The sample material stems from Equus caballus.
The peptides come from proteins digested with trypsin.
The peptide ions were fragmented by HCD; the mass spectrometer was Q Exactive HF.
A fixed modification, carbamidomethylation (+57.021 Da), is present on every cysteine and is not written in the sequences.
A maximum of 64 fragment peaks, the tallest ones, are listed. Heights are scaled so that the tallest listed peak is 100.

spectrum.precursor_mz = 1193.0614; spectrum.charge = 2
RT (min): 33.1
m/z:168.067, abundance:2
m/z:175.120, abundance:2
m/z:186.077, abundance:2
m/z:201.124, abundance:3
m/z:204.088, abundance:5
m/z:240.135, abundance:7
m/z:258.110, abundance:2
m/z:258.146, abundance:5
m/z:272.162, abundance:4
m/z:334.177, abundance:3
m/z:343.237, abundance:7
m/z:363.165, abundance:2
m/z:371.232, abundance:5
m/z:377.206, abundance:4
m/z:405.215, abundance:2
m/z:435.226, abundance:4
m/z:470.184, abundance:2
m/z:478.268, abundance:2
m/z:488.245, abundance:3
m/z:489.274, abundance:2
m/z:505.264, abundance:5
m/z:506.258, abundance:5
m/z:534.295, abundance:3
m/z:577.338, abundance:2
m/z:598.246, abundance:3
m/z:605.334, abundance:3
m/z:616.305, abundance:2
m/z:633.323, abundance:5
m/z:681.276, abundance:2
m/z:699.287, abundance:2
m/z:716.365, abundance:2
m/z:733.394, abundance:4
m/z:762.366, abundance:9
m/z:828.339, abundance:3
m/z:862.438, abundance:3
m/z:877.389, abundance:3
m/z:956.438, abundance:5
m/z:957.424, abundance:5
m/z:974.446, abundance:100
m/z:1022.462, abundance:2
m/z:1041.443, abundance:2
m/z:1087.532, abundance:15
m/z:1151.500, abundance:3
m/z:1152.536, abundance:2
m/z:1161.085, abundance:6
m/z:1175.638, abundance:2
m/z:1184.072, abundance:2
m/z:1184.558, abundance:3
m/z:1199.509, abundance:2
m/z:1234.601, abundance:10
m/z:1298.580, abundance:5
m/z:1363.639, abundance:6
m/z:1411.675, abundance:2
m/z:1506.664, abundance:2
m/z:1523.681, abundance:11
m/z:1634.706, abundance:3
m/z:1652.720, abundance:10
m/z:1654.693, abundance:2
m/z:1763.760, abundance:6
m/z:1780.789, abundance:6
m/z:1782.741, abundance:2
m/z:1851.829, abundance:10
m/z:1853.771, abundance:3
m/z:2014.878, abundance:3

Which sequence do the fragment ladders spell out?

Charge 2+ and m/z 1193.0614 put the neutral mass of the precursor at 2384.108 Da.

With water plus a proton (19.018) as the starting point, the y ladder from the C-terminus reads:
y 377.206: +358.188 = an unresolved gap
y 505.264: +128.058 = Q
y 633.323: +128.059 = Q
y 762.366: +129.043 = E
y 877.389: +115.023 = D
y 974.446: +97.057 = P
y 1087.532: +113.086 = L/I
y 1234.601: +147.069 = F
y 1363.639: +129.038 = E
y 1523.681: +160.042 = C(+57.02)
y 1652.720: +129.039 = E
y 1780.789: +128.069 = Q
y 1851.829: +71.040 = A
y 2014.878: +163.049 = Y
Remaining mass between the last y ion and MH+: 370.24 = an unresolved gap

Reading from the N-terminal end, the b series starts at a proton (1.007):
b2 201.124: +200.117 = perhaps L/I + S, or T + V (order unknown)
b3 258.146: +57.022 = G
b4 371.232: +113.086 = L/I
b5 534.295: +163.063 = Y
b6 605.334: +71.039 = A
b7 733.394: +128.060 = Q
b8 862.438: +129.044 = E
b9 1022.462: +160.024 = C(+57.02)
b10 1151.500: +129.038 = E
b11 1298.580: +147.080 = F
b12 1411.675: +113.095 = L/I

Result: {200.117}GLYAQECEFLPDEQQ{358.188}, incomplete where a mass is shown. Read L as L or I.

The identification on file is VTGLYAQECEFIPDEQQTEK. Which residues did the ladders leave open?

VT accounts for the 200.117 gap (calc. 200.116).
TEK accounts for the 358.188 gap (calc. 358.185).
Total: 2384.084 Da calculated, 2384.108 Da from the precursor.

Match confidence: 99%
Explained peaks: 377.206 (y3), 505.264 (y4), 633.323 (y5), 762.366 (y6), 877.389 (y7), 974.446 (y8), 1087.532 (y9), 1234.601 (y10), 1363.639 (y11), 1523.681 (y12), 1652.720 (y13), 1780.789 (y14), 1851.829 (y15), 2014.878 (y16), 201.124 (b2), 258.146 (b3), 371.232 (b4), 534.295 (b5), 605.334 (b6), 733.394 (b7), 862.438 (b8), 1022.462 (b9), 1151.500 (b10), 1298.580 (b11), 1411.675 (b12), 488.245 (y4-NH3), 616.305 (y5-NH3), 956.438 (y8-H2O), 957.424 (y8-NH3), 1506.664 (y12-NH3), 1634.706 (y13-H2O), 1763.760 (y14-NH3), 240.135 (b3-H2O), 716.365 (b7-NH3), 343.237 (a4), 577.338 (a6), 258.110 (internal QE), 272.162 (internal TGL), 334.177 (internal GLY), 405.215 (internal GLYA), 435.226 (internal TGLY), 598.246 (internal PDEQQ)